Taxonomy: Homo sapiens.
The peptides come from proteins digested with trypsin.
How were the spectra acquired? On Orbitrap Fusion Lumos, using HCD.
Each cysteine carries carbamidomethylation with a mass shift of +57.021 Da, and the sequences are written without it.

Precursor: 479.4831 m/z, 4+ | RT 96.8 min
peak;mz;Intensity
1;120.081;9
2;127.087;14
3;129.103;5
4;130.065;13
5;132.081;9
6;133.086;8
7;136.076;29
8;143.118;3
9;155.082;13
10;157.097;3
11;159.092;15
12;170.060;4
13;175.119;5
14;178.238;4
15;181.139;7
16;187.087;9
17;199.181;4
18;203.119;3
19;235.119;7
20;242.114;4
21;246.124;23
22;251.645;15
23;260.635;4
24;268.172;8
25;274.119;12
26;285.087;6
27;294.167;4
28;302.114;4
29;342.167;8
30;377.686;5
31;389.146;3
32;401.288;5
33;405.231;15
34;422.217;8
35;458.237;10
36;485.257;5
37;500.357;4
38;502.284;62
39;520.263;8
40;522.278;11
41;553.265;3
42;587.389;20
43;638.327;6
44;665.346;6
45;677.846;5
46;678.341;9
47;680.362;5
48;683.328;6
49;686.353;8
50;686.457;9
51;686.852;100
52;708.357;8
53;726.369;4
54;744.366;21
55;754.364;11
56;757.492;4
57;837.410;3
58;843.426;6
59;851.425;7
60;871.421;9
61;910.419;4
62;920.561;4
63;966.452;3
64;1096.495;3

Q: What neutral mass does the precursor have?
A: Mass (neutral) 1913.903 Da, computed as (m/z − 1.00728) × 4.

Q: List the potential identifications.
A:
1) GPSWDPFR[Label:13C(6)]DWYPHSR[Label:13C(6)]: 0.99

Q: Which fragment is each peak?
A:
imm(F) 120.081
a2 127.087
imm(Y) 136.076
b2 155.082
imm(W) 159.092
y1 181.139
y3²⁺ 203.119
internal PH 235.119
b3 242.114
internal SW-CO 246.124
y4²⁺ 251.645
y2 268.172
internal SW 274.119
internal WD 302.114
internal SWD 389.146
y3 405.231
y10³⁺ 458.237
y4-NH3 485.257
y4 502.284
internal DPFR[Label:13C(6)] 522.278
y9²⁺ 638.327
y5 665.346
y10-H2O²⁺ 677.846
y10-NH3²⁺ 678.341
y10²⁺ 686.852
internal PFR[Label:13C(6)]DW 708.357
y11²⁺ 744.366
y12²⁺ 837.410
y6 851.425
internal PFR[Label:13C(6)]DWY 871.421
y7 966.452